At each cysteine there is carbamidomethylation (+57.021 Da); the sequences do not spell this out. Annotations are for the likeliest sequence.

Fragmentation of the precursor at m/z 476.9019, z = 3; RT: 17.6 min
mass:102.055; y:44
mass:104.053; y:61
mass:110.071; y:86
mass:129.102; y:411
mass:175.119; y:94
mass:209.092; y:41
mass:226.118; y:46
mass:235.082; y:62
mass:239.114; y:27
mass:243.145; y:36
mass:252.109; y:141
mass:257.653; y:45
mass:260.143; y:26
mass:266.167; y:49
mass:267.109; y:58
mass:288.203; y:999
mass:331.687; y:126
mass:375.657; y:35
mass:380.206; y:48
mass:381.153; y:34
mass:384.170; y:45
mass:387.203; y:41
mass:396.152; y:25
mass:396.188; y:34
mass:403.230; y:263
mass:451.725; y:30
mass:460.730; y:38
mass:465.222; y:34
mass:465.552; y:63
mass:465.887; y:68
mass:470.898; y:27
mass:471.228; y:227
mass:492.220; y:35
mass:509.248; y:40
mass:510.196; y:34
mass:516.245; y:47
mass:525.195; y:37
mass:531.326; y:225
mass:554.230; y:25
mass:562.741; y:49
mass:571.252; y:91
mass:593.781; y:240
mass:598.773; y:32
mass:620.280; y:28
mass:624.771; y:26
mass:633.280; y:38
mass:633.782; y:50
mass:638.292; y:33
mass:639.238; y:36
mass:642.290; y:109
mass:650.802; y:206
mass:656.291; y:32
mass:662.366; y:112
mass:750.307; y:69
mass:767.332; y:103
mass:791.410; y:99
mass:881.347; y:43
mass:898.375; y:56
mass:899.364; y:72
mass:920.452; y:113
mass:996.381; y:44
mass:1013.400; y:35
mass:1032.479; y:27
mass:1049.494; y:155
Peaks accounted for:
E immonium	102.055
M immonium	104.053
H immonium	110.071
y_1	175.119
b_2-NH3	226.118
int. HE-CO	239.114
b_2	243.145
int. NH	252.109
y_4-NH3(2+)	257.653
int. MK	260.143
y_4(2+)	266.167
int. HE	267.109
y_2	288.203
y_5(2+)	331.687
b_6-NH3(2+)	375.657
b_3	380.206
int. NHE	381.153
b_6(2+)	384.170
y_6-H2O(2+)	387.203
int. HEE	396.152
y_9(3+)	396.188
y_3	403.230
y_7-H2O(2+)	451.725
y_7(2+)	460.730
parent-H2O(3+)	470.898
parent-NH3(3+)	471.228
b_4-NH3	492.220
b_4	509.248
int. NHEE	510.196
y_8-H2O(2+)	516.245
int. HEEE	525.195
y_4	531.326
b_9-NH3(2+)	562.741
b_9(2+)	571.252
y_9(2+)	593.781
b_5-H2O	620.280
b_5	638.292
y_10-NH3(2+)	642.290
y_10(2+)	650.802
y_5	662.366
b_6-NH3	750.307
b_6	767.332
y_6	791.410
b_7-NH3	881.347
b_7	898.375
y_7	920.452
y_8	1049.494
Proposed sequence: KNHEEEMKDLR - 0.99
PTMs: none; Elemental formula: C58H97N19O21S; Calculated monoisotopic mass: 1427.6827 Da; Mass error: +0.8 ppm; Matched intensity: 81%; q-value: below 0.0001; Species: Homo sapiens; Residues the ladder does not order: none

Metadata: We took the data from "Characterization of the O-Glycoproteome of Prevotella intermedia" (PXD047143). The specimen is from Prevotella intermedia ATCC 25611 = DSM 20706. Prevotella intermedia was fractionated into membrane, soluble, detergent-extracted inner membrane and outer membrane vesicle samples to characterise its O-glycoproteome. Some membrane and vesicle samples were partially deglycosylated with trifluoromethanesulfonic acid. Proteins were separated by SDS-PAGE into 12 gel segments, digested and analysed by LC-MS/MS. Conditions of this sample: strain: ATCC 25611. The digesting enzyme was trypsin. Analysis was carried out on Orbitrap Fusion Lumos.